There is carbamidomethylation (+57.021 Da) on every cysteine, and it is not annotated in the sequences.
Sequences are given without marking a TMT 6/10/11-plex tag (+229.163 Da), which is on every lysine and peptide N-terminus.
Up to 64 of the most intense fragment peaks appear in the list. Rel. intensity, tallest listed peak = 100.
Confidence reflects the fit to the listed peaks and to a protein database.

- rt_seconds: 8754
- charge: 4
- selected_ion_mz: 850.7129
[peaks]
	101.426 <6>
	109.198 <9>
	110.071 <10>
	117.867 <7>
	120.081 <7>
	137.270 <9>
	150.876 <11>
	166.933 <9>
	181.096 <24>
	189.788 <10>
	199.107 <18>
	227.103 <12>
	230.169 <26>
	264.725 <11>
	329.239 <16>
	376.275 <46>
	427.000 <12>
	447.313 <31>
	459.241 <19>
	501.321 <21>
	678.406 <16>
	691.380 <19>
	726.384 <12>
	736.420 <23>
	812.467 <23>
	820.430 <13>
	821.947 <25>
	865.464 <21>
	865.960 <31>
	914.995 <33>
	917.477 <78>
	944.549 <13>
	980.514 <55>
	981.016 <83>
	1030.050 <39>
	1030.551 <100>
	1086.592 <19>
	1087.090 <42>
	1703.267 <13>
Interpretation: VATPVDWKDGDSVMVLPTIPEDEAK 0.99
Modified residues: only the fixed ones | Elemental formula: C144[13C]12H250N31[15N]3O47S | Error: -0.8 ppm | Explained intensity: 83% | Bonds covered: 16 of 24 | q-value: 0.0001 | Protein: Peroxiredoxin-6 (PRDX6, A0ABI7WE97) | Residues whose order the peaks leave open: A2-T3, P4-D6, W7-K8, D9-D11, P17-T18, D22-E23
Peak labels: 376.275 y1, 447.313 y2, 691.380 y4, 820.430 y5, 917.477 y6, 459.241 y6++, 1030.551 y7, 329.239 b1, 501.321 b3, 812.467 b6, 678.406 b8++, 821.947 b11++, 865.464 b12++, 914.995 b13++, 980.514 b14++, 1030.050 b15++, 1086.592 b16++, 181.096 internal-TP-H2O, 199.107 internal-TP, 227.103 internal-PE, 230.169 cleaved tag, 865.960 b12++ M+1, 981.016 b14++ M+1, 1087.090 b16++ M+1

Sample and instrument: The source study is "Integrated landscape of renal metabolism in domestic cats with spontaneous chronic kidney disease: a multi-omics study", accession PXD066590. The sample was obtained from Felis catus. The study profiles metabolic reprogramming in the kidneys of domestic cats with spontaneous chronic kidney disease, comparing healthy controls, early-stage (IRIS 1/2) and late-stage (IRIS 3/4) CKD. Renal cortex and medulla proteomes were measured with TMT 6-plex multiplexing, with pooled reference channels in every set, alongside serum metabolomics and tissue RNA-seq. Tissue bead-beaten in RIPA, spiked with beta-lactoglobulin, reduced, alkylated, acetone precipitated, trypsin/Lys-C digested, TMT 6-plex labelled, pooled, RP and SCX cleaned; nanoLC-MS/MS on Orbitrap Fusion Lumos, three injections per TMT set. Sample details: material: kidney cortex. Proteins were proteolysed with trypsin. The instrument was Orbitrap Fusion Lumos.